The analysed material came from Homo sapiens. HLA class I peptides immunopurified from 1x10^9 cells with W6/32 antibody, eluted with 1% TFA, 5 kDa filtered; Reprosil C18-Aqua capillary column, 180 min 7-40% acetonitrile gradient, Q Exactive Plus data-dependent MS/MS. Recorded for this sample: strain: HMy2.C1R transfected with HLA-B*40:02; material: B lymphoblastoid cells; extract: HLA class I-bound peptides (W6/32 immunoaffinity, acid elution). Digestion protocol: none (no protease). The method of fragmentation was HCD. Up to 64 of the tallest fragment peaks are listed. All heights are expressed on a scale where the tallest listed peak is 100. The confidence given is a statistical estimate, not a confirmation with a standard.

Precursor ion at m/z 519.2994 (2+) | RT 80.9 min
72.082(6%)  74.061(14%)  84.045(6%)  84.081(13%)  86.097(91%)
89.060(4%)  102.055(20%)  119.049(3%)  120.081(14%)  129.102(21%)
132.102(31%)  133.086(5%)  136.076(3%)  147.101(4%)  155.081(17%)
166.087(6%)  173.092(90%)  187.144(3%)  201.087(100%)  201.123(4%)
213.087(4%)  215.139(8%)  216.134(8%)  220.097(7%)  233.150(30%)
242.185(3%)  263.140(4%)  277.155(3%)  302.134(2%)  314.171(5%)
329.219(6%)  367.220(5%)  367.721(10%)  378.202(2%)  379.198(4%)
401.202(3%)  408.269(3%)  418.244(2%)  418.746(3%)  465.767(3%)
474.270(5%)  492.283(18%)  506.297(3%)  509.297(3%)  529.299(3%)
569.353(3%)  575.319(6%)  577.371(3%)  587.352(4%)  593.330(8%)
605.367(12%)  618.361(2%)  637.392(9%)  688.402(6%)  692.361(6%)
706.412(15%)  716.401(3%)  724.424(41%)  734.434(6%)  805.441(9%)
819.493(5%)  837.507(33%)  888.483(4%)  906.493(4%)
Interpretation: AEISKYLTL
How sure: 99%
Runners-up: none
Chemical formula: C48H80N10O15 | Calculated mass: 1036.5805 Da | Explained intensity: 76% | Bonds covered: 7 of 8 | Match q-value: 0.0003 | Protein: ADP-ribosylation factor-like protein 5B (ARL5B, Q96KC2) | Species: Homo sapiens | Residues whose order the peaks leave open: A1-E2
Assignments:
74.06	imm T
84.05	imm E-H2O
84.08	imm K-NH3
86.10	imm L/I
102.06	imm E
132.10	y1
136.08	imm Y
173.09	a2
201.09	b2
201.12	int IS
215.14	y2-H2O
216.13	int SK
233.15	y2
277.16	int YL
314.17	b3
329.22	int ISK
378.20	int YLT
379.20	int SKY
401.20	b4
492.28	int ISKY
506.30	int KYLT
509.30	y4
529.30	b5
637.39	y5
692.36	b6
706.41	y6-H2O
724.42	y6
805.44	b7
819.49	y7-H2O
837.51	y7
888.48	b8-H2O
906.49	b8